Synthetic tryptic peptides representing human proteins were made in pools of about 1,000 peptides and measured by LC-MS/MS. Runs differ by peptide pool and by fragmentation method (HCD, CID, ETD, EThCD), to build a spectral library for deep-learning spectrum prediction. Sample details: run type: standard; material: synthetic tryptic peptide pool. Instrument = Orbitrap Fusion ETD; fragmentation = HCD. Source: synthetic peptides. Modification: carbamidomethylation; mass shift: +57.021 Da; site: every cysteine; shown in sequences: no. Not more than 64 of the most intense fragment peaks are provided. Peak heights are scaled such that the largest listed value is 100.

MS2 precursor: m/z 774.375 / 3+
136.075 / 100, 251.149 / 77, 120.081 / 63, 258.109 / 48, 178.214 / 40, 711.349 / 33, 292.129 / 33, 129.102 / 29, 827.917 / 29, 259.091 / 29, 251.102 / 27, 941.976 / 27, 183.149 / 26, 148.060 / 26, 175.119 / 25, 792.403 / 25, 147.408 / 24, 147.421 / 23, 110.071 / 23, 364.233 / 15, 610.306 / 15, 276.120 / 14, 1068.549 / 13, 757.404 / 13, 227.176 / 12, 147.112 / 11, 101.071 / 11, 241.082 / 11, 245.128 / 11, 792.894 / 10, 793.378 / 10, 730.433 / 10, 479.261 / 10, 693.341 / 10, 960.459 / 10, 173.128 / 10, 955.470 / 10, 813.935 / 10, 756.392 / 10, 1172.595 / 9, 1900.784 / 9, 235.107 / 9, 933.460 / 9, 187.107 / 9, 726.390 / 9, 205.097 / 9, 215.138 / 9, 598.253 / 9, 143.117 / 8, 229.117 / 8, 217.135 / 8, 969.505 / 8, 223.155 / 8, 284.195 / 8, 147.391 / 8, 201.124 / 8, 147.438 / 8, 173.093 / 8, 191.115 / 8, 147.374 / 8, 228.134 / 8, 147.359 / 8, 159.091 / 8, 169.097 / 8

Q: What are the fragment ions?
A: {"101.07": "Imm-Q", "110.07": "Imm-H", "120.08": "Imm-F", "136.08": "Imm-Y", "148.06": "y1", "201.12": "internal-ID-CO", "217.14": "internal-PF-CO", "223.16": "a2", "229.12": "internal-ID", "245.13": "internal-PF", "251.15": "b2", "258.11": "y2-H2O", "259.09": "y2-NH3", "276.12": "y2", "292.13": "internal-YQ", "364.23": "b3", "479.26": "b4", "610.31": "b5", "693.34": "b6-H2O", "711.35": "b6", "792.40": "b14++", "792.89": "b14++ isotope", "827.92": "b15++", "933.46": "b17-NH3++", "941.98": "b17++", "955.47": "b8", "1068.55": "b9"}

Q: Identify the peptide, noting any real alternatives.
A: LHIDMTPFLKESGNALDYQE (very high, 99%)

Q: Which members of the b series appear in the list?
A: b2, b3, b4, b5, b6, b8, b9, b14, b15 and b17.

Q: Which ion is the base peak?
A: The ion Imm-Y gives the peak at m/z 136.075; it corresponds to the immonium ion of tyrosine.

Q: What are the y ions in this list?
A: y1 and y2.